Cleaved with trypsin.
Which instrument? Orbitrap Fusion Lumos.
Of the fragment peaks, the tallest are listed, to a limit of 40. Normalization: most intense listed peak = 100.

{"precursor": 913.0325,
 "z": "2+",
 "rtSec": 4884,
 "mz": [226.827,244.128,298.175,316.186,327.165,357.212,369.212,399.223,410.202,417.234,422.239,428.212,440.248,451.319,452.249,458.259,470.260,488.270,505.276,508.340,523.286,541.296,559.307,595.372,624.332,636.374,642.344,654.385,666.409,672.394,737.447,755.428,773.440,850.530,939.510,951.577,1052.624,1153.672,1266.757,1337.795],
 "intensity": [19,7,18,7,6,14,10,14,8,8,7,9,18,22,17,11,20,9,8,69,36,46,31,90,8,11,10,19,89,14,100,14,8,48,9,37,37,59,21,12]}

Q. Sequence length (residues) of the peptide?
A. Length: 16 residues.

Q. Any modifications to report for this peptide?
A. Affirmative: a TMTpro tag on K16.

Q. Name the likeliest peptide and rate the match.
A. TTLTAAITTTLAASGK(tmtpro)
Certainty: 0.99

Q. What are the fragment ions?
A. y1+ 451.319; y2+ 508.340; y3+ 595.372; y4+ 666.409; y5+ 737.447; y6+ 850.530; y7+ 951.577; y8+ 1052.624; y9+ 1153.672; y10+ 1266.757; y11+ 1337.795; b3+ 316.186; b4+ 417.234; b5+ 488.270; b6+ 559.307; b7+ 672.394; b8+ 773.440; b3-H2O+ 298.175; b4-H2O+ 399.223; b5-H2O+ 470.260; b6-H2O+ 541.296; b7-H2O+ 654.385; b8-H2O+ 755.428; int(TAA) 244.128; int(LTAA) 357.212

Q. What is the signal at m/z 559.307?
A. m/z 559.307 is due to b6+, that is, the first 6 residues (TTLTAA), charge 1+.

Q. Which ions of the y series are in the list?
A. y1, y2, y3, y4, y5, y6, y7, y8, y9, y10 and y11.